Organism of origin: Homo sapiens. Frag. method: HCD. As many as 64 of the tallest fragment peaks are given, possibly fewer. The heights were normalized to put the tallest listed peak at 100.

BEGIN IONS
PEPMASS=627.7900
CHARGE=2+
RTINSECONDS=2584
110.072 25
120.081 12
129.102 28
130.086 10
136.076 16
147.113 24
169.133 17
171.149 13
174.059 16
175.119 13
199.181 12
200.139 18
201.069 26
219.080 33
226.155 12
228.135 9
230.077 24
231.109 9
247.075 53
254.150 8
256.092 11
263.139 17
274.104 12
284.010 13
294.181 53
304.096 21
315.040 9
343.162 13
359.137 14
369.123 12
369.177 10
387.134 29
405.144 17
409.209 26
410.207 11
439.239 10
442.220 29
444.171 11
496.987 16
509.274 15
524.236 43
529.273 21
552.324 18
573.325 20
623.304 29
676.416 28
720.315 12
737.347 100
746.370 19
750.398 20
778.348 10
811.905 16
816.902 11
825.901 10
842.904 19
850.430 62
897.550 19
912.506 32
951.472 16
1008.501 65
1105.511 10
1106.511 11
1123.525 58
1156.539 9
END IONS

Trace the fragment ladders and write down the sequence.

The precursor m/z of 627.7900 at charge 2+ translates to a neutral mass of 1253.565 Da.

y-ion ladder, read starting at the C-terminus, from H2O plus a proton (19.018):
y1 147.113: +128.095 = K
y2 294.181: +147.068 = F
y3 409.209: +115.028 = D
y4 524.236: +115.027 = D
y5 623.304: +99.068 = V
y6 737.347: +114.043 = N
y7 850.430: +113.083 = L/I
y8 951.472: +101.042 = T
y9 1008.501: +57.029 = G
y10 1123.525: +115.024 = D
Whole peptide (MH+) minus the last y ion: 131.05 = M

The b ions, taken from the N-terminus, build up from a proton (1.007):
b2 247.075: +246.068 = a gap consistent with D + M
b3 304.096: +57.021 = G
b4 405.144: +101.048 = T

Calculated mass 1253.560 Da; matched peptide MDGTINVDDFK. Telling L from I takes more than these masses.

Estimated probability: 99%
Annotation:
immonium F 120.08
y1-H2O 129.10
y1-NH3 130.09
y1 147.11
int. IN-CO 200.14
a2 219.08
int. IN 228.14
b2 247.08
int. DGT-H2O 256.09
int. DGT 274.10
y2 294.18
b3 304.10
y6^2 369.18
b4-H2O 387.13
b4 405.14
y3 409.21
int. NVDD 444.17
y4 524.24
y5 623.30
y6-NH3 720.32
y6 737.35
y7 850.43
y8 951.47
y9 1008.50
y10-H2O 1105.51
y10-H2O+i 1106.51
y10 1123.53